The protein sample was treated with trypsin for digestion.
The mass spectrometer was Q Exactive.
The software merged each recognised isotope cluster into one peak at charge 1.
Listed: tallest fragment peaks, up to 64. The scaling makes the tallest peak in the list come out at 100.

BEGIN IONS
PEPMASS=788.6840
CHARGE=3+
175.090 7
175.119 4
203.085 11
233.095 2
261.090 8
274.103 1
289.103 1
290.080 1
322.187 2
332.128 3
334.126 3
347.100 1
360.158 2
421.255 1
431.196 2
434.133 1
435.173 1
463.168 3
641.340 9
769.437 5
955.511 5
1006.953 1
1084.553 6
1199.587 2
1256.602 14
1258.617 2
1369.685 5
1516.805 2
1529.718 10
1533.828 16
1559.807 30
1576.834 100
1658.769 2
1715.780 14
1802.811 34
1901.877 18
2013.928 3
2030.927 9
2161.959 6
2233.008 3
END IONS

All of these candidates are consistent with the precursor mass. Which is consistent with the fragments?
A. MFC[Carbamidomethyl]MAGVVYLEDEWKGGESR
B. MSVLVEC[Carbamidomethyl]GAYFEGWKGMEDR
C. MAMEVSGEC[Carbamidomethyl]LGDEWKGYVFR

(C)
b and y ions with a match: 2 for A, 2 for B and 21 for C.

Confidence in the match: 99%
Ions assigned: a2+ at 175.09 | y1+ at 175.12 | b2+ at 203.09 | int ME-CO at 233.10 | int ME at 261.09 | int SGE at 274.10 | int EC[Carbamidomethyl] at 290.08 | y2+ at 322.19 | int AME at 332.13 | b3+ at 334.13 | int GEC[Carbamidomethyl] at 347.10 | int MEV at 360.16 | y3+ at 421.26 | int AMEV at 431.20 | int SGEC[Carbamidomethyl] at 434.13 | a4+ at 435.17 | b4+ at 463.17 | y5+ at 641.34 | y6+ at 769.44 | y7+ at 955.51 | y17-H2O++ at 1006.95 | y8+ at 1084.55 | y9+ at 1199.59 | y10+ at 1256.60 | y11+ at 1369.69 | y12+ at 1529.72 | y13+ at 1658.77 | y14+ at 1715.78 | y15+ at 1802.81 | y16+ at 1901.88 | y17+ at 2030.93 | y18+ at 2161.96 | y19+ at 2233.01